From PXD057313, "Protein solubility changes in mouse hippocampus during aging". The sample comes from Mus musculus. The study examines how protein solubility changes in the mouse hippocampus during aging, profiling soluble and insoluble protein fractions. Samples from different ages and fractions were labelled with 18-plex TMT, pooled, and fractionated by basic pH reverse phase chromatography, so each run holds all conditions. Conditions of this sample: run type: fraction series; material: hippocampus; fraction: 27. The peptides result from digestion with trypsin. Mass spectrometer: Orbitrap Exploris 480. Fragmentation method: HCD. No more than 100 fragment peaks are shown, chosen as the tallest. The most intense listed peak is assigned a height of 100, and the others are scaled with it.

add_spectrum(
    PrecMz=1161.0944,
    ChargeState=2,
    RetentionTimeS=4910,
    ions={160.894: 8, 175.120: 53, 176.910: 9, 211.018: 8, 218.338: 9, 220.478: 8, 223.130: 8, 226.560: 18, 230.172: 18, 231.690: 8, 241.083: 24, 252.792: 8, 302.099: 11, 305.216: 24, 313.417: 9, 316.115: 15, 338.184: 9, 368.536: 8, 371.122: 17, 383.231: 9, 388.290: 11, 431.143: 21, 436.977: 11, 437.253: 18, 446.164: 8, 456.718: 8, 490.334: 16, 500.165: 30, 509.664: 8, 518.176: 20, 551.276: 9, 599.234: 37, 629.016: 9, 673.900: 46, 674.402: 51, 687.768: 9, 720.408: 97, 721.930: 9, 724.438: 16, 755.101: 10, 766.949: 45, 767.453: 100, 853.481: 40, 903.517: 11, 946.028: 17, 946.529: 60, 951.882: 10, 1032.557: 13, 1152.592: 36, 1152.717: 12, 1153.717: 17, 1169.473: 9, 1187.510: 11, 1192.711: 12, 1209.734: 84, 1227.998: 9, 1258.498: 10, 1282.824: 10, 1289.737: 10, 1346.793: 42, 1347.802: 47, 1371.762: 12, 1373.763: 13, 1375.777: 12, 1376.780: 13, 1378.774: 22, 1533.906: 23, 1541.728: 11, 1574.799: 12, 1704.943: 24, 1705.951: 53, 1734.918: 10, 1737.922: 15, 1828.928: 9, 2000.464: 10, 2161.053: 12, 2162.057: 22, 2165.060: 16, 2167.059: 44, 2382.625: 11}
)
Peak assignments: 175.120 is y1, 338.184 is y2, 437.253 is y3, 720.408 is y6, 1152.717 is y7, 1209.734 is y8, 1346.793 is y9, 673.900 is y9++, 766.949 is y11++, 1704.943 is y13, 946.028 is y15++, 316.115 is b3, 431.143 is b4, 518.176 is b5, 1169.473 is b12, 1192.711 is y8-NH3, 241.083 is b2-H2O, 500.165 is b5-H2O, 599.234 is b6-H2O, 302.099 is internal-EGD, 383.231 is internal-PSVV, 305.216 is whole tag, 674.402 is y9++ isotope, 1153.717 is y7 isotope, 1347.802 is y9 isotope
Candidates, best first:
#1 [+42.0106]-SEGDSVGDSVHGK[+304.2071]PSVVYR - 0.99
Mods: acetylation on the N-terminus and a TMTpro tag on K13
Elemental formula: C93[13C]7H158N26[15N]2O35
Precursor error: +5.3 ppm
Bonds covered: 12 of 18
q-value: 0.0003
Species: Mus musculus
Order not fixed by the main ion series: S1-G3, G7-D8, S9-V10, P14-V16